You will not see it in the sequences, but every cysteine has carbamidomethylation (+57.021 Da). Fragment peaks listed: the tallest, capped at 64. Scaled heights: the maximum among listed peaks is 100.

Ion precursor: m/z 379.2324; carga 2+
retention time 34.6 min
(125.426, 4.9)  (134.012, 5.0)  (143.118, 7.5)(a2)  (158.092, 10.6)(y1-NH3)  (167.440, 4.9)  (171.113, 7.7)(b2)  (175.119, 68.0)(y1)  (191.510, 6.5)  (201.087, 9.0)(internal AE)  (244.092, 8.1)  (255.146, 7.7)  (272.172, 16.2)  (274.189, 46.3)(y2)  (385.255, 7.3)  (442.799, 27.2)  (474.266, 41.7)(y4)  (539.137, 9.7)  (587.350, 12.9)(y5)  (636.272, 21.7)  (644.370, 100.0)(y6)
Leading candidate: LGIAEVR, probability 50%; IGLAEVR, probability 50%
The I/L forms fit the peaks equally well.
Measured neutral mass: 756.450 Da

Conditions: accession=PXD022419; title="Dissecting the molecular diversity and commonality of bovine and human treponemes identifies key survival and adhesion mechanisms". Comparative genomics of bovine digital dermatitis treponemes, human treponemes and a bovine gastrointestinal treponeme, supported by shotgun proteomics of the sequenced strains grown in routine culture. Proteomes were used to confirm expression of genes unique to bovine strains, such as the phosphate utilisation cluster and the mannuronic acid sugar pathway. Digestion was done with trypsin. Instrument used: Q Exactive.